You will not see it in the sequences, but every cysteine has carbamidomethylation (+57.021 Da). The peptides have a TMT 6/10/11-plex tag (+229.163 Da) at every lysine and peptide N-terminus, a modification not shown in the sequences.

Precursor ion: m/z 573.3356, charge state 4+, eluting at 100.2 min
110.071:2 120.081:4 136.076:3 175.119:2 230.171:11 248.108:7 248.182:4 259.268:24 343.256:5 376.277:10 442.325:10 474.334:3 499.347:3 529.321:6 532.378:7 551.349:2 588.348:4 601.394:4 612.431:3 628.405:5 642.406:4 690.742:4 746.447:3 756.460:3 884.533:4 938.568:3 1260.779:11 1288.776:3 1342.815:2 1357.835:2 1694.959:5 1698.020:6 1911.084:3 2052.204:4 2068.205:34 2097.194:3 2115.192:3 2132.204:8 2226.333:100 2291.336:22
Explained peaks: y(1) 175.119 | y(2) 532.378 | b(3) 529.321 | b(4) 642.406 | b(10) 1288.776 | y(6)-CH4SO 938.568 | y(13)-CH4SO 1698.020 | b(14)-CH4SO 1694.959 | a(10) 1260.779 | cleaved tag 230.171
Sequence: AVELLELVGIPM[Oxidation]PEKR with a sodium ion in place of a proton (+21.982 Da) (unlocalised)
Reliability: possible

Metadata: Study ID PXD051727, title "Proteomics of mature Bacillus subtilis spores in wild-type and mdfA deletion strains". The specimen is from Bacillus subtilis PY79. Recorded for this sample: strain: PY79; material: mature spores; extract: high pH reversed-phase peptide fraction; fraction: 6. Protease for the digest: trypsin. Measured on Orbitrap Fusion.